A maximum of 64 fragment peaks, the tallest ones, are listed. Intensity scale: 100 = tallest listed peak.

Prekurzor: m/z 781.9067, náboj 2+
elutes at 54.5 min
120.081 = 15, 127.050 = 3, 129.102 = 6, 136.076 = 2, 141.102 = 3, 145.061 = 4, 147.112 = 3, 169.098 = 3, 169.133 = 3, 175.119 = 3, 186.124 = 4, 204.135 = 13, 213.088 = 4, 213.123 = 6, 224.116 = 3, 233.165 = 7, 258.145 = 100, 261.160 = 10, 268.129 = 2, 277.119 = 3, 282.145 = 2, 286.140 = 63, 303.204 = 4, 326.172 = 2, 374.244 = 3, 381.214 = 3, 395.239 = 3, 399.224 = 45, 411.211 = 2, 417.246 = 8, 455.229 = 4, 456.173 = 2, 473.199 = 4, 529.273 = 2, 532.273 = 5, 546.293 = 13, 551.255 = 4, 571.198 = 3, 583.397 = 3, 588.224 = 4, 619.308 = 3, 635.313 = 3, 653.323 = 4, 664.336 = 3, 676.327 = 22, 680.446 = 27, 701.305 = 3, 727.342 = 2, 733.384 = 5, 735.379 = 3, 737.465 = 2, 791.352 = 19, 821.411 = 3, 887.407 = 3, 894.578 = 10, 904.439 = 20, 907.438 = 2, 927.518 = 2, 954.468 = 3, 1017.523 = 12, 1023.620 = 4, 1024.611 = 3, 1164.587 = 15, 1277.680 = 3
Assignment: [Carbamidomethyl]-DIIFLLDGSDNVGK (confidence 70%) or none of these (confidence 30%)
Neutral mass: 1561.799 Da
Identified fragments:
120.081 = 15 = immonium F, 127.050 = 3 = ?, 129.102 = 6 = y1-18, 136.076 = 2 = ?, 141.102 = 3 = ?, 145.061 = 4 = a1, 147.112 = 3 = y1, 169.098 = 3 = ?, 169.133 = 3 = ?, 175.119 = 3 = ?, 186.124 = 4 = y2-18, 204.135 = 13 = y2, 213.088 = 4 = ?, 213.123 = 6 = ?, 224.116 = 3 = ?, 233.165 = 7 = internal-IF-28, 258.145 = 100 = a2, 261.160 = 10 = internal-IF, 268.129 = 2 = b2-18, 277.119 = 3 = ?, 282.145 = 2 = ?, 286.140 = 63 = b2, 303.204 = 4 = y3, 326.172 = 2 = ?, 374.244 = 3 = internal-IIF, 381.214 = 3 = b3-18, 395.239 = 3 = ?, 399.224 = 45 = b3, 411.211 = 2 = ?, 417.246 = 8 = y4, 455.229 = 4 = ?, 456.173 = 2 = ?, 473.199 = 4 = ?, 529.273 = 2 = ?, 532.273 = 5 = y5, 546.293 = 13 = b4, 551.255 = 4 = ?, 571.198 = 3 = ?, 583.397 = 3 = ?, 588.224 = 4 = ?, 619.308 = 3 = y6, 635.313 = 3 = ?, 653.323 = 4 = ?, 664.336 = 3 = ?, 676.327 = 22 = y7, 680.446 = 27 = ?, 701.305 = 3 = ?, 727.342 = 2 = ?, 733.384 = 5 = ?, 735.379 = 3 = ?, 737.465 = 2 = ?, 791.352 = 19 = y8, 821.411 = 3 = ?, 887.407 = 3 = y9-17, 894.578 = 10 = ?, 904.439 = 20 = y9, 907.438 = 2 = ?, 927.518 = 2 = ?, 954.468 = 3 = ?, 1017.523 = 12 = y10, 1023.620 = 4 = ?, 1024.611 = 3 = ?, 1164.587 = 15 = y11, 1277.680 = 3 = y12

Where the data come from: Sample from Mus musculus. Experimental condition: strain: C57BL/6; material: knee joint cartilage; health: osteoarthritis (anterior cruciate ligament transection). The proteins were cleaved with trypsin. The instrument in this experiment was Q Exactive HF.